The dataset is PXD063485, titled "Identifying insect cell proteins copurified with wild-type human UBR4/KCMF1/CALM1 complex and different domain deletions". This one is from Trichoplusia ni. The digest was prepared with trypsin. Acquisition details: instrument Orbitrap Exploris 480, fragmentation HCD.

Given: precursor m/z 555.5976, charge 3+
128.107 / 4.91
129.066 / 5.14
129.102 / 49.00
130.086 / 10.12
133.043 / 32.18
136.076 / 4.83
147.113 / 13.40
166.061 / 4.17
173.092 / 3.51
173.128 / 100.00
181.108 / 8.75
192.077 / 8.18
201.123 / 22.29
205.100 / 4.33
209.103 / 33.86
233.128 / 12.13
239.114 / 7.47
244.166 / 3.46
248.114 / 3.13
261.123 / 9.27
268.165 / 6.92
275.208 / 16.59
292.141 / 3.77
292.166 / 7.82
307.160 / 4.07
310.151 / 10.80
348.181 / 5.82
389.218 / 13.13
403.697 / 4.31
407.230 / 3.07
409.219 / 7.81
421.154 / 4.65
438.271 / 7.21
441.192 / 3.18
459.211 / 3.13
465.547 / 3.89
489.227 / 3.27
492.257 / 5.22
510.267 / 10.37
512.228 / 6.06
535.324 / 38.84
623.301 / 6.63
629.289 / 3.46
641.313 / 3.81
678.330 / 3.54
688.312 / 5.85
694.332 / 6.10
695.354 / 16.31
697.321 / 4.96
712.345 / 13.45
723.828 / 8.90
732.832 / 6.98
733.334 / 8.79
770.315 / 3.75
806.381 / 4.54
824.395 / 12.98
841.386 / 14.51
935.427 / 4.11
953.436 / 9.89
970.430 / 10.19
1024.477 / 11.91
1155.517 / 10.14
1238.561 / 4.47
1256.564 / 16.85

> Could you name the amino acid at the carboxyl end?
Lysine, K.

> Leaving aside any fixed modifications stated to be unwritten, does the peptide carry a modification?
Yes, the peptide bears carbamidomethylation on C10.

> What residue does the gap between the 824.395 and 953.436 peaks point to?
Delta = 129.041; match: glutamate (E) (residue mass 129.043).

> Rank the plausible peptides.
TVAHTMAEEC[Carbamidomethyl]PYKK
Confidence: 0.99

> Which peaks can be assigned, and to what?
a_2 173.128
y_1-H2O 129.102
y_4 535.324
int. AH 209.103
Imm-C(cam) 133.043
b_2 201.123
y_10 1256.564
y_2 275.208
y_5 695.354
b_8 841.386
b_7 712.345
y_1 147.113
int. PYK 389.218
y_6 824.395
int. PY-CO 233.128
y_8 1024.477
int. AHT 310.151
b_5 510.267
b_9 970.430
y_9 1155.517
y_1-NH3 130.086
y_7 953.436
int. PY 261.123
y_12-H2O++ 723.828
y_12++ iso1 733.334
int. AH-CO 181.108
int. YK 292.166
b_4 409.219
int. HT 239.114
y_3 438.271
y_12++ 732.832
y_4++ 268.165
b_6-H2O 623.301
b_7-H2O 694.332
y_11-H2O++ 688.312
y_5++ 348.181
b_5-H2O 492.257
y_11++ 697.321
Imm-Y 136.076
int. C[Carbamidomethyl]PY 421.154
y_6-H2O 806.381
y_10-H2O 1238.561
y_6-H2O++ 403.697
y_7-H2O 935.427
b_6 641.313
int. AHT-H2O 292.141
y_5-NH3 678.330
a_3 244.166
int. AHTM 441.192

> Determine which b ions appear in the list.
b2, b4, b5, b6, b7, b8 and b9.

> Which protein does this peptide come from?
Sequestosome-1-like isoform X1 (LOC113496361, A0A7E5VT66), residues 189 to 202.

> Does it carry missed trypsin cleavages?
The sequence shows 1: after K13.